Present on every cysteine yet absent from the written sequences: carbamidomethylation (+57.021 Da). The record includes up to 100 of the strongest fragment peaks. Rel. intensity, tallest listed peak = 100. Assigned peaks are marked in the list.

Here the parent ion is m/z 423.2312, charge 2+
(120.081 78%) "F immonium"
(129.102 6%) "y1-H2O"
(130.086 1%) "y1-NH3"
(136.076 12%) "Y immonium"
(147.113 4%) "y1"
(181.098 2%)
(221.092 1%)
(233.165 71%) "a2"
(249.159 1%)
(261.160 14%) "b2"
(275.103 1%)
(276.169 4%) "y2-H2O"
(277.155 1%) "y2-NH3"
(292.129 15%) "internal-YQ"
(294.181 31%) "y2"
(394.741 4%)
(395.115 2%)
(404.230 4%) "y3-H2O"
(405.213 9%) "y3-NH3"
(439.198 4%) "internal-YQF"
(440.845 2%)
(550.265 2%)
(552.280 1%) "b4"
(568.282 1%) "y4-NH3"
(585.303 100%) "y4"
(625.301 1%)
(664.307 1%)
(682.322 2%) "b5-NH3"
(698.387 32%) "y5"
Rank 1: FLYQFK
Confidence: probable, 95%
PTMs: none
Elemental formula: C44H60N8O9
Order taken from the database: Y3-Q4

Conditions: Recorded for this sample: run type: standard. The data were collected using HCD fragmentation. Source: synthetic peptides.